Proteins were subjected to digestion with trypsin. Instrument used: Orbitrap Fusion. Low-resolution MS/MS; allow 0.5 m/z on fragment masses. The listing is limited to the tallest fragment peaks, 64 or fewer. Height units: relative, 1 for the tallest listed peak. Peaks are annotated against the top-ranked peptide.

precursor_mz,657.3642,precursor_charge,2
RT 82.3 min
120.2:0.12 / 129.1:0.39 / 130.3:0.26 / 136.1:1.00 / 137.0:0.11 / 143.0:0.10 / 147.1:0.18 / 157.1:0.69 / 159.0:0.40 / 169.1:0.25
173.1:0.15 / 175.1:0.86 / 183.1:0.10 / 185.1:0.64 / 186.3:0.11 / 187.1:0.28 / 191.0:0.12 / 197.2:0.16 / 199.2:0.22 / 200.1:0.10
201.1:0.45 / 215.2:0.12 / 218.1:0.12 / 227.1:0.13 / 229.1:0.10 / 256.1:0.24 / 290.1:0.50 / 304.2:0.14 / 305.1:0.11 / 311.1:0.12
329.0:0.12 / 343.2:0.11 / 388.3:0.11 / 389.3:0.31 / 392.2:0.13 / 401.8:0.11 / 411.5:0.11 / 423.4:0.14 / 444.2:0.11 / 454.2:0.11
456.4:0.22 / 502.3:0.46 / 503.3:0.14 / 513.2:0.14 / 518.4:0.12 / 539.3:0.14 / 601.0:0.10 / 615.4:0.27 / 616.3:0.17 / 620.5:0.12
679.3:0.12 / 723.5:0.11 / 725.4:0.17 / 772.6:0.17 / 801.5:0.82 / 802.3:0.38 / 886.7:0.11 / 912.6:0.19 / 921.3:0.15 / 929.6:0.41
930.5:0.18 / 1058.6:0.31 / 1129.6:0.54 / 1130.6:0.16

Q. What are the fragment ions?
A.
* 175.1 = y1
* 290.1 = y2
* 389.3 = y3
* 502.3 = y4
* 615.4 = y5
* 801.5 = y6
* 929.6 = y7
* 1058.6 = y8
* 1129.6 = y9
* 185.1 = b2
* 256.1 = b3
* 513.2 = b5
* 157.1 = a2 or y1-H2O
* 159.0 = Imm-W
* 503.3 = y4 13C
* 802.3 = y6 13C
* 930.5 = y7 13C
* 1130.6 = y9 13C

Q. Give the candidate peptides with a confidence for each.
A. ALAEQWLLVDR
Certainty: secure

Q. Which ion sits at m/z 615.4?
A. The signal at m/z 615.4 is annotated y5: the last 5 residues (LLVDR), charge 1+.

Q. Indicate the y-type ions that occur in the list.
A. y1, y2, y3, y4, y5, y6, y7, y8 and y9.